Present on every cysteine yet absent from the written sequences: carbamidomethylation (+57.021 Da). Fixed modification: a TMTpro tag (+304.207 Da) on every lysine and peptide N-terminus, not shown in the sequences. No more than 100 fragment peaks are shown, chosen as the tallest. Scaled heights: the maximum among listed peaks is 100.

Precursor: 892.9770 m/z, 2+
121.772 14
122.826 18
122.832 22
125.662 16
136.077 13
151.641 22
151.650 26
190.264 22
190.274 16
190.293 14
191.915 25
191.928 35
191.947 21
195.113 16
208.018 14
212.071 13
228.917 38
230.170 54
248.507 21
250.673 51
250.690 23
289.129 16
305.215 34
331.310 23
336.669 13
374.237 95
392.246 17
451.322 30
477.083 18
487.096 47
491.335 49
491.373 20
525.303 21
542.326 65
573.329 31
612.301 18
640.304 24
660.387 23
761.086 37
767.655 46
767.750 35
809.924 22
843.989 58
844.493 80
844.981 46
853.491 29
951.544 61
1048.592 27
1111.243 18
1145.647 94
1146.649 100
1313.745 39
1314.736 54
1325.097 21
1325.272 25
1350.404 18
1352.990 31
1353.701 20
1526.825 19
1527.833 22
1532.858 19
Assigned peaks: 305.215: cleaved tag, 542.326: b3-H3PO4, 573.329: y11^2, 612.301: a3, 640.304: b3, 660.387: y6, 843.989: precursor-H3PO4^2, 844.493: precursor-H3PO4^2 13C, 951.544: y9, 1048.592: y10, 1145.647: y11, 1146.649: y11 13C, 1313.745: y13
Sequence: S(ph)PAPPPPPPPPPPR (fairly high)
Share of listed intensity explained: 33%; Bond coverage: 5 of 13; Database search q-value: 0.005; Protein: Serine/arginine repetitive matrix protein 1 (Srrm1, Q52KI8); Position in protein: 574-587; Measured neutral mass: 1783.939 Da; Cleavage: one end was not made by the enzyme

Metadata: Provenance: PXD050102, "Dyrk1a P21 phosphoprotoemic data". Biological source: Mus musculus. Sample conditions: material: whole brain; time: postnatal day 21; extract: phosphopeptide immunoaffinity enrichment. Peptides were generated by digestion with trypsin. Run on Orbitrap Fusion, fragmented with HCD.